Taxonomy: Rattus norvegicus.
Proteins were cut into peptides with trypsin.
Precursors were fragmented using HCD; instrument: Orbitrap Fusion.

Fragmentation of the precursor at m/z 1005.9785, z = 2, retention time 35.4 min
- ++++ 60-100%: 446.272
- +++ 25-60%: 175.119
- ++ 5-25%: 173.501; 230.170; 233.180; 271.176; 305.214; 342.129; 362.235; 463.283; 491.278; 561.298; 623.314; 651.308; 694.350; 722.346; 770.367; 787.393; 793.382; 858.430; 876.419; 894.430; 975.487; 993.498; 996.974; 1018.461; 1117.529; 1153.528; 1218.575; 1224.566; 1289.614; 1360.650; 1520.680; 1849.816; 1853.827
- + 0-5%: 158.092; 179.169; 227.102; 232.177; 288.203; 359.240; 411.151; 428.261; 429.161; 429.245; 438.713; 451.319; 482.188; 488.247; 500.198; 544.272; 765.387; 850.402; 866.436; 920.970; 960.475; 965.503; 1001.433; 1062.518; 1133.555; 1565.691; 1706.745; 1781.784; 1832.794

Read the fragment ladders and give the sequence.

Converting the precursor at m/z 1005.9785 (2+) to neutral mass gives 2009.942 Da.

y ions in order from the C-terminus, measured from water plus a proton (19.018):
y1 175.119: +156.101 = R
y2 288.203: +113.084 = L/I
y3 359.240: +71.037 = A
y4 446.272: +87.032 = S
y5 561.298: +115.026 = D
y7 787.393: +226.095 = a gap that could be E + P
y8 858.430: +71.037 = A
y9 1018.461: +160.031 = C(+57.02)
y10 1117.529: +99.068 = V
y11 1218.575: +101.046 = T
y12 1289.614: +71.039 = A
y13 1360.650: +71.036 = A
y14 1520.680: +160.030 = C(+57.02)
Going from the last y ion to the whole peptide (MH+): 490.27 = a gap that could be W, or A + D, or E + G, after taking off the terminal +304.21

b-ion ladder, read starting at the N-terminus, from a single proton (1.007):
b1 362.235: +361.228 = G with the terminal +304.21
b2 491.278: +129.043 = E
b3 651.308: +160.030 = C(+57.02)
b4 722.346: +71.038 = A
b5 793.382: +71.036 = A
b6 894.430: +101.048 = T
b7 993.498: +99.068 = V
b8 1153.528: +160.030 = C(+57.02)
b9 1224.566: +71.038 = A
b? 1565.691: +341.125 = a gap of unknown composition

Combined: [TMTpro]-GEC[Carbamidomethyl]AATVC[Carbamidomethyl]A[226.095]DSALR. These steps give only the mass of each gap. Mass does not tell L from I, so L stands for either.

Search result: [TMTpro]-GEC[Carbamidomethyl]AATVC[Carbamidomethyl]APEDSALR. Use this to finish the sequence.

226.095: PE, 226.095 by calculation
Whole peptide: calculated 2009.947 Da, measured 2009.942.

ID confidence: 0.99
Ion assignments: y1-NH3 158.092 | y1 175.119 | internal PE 227.102 | y2-NH3 271.176 | y2 288.203 | whole tag 305.214 | internal PED 342.129 | y3 359.240 | b1 362.235 | y4-H2O 428.261 | internal PEDS 429.161 | y4-NH3 429.245 | y4 446.272 | a2 463.283 | b2 491.278 | internal PEDSA 500.198 | y5-NH3 544.272 | y5 561.298 | a3 623.314 | b3 651.308 | a4 694.350 | b4 722.346 | a5 765.387 | y7-NH3 770.367 | y7 787.393 | b5 793.382 | y8 858.430 | a6 866.436 | b6-H2O 876.419 | b6 894.430 | a7 965.503 | b7-H2O 975.487 | b7 993.498 | parent-H2O++ 996.974 | y9-NH3 1001.433 | y9 1018.461 | y10 1117.529 | b8 1153.528 | y11 1218.575 | b9 1224.566 | y12 1289.614 | y13 1360.650 | y14 1520.680 | b12 1565.691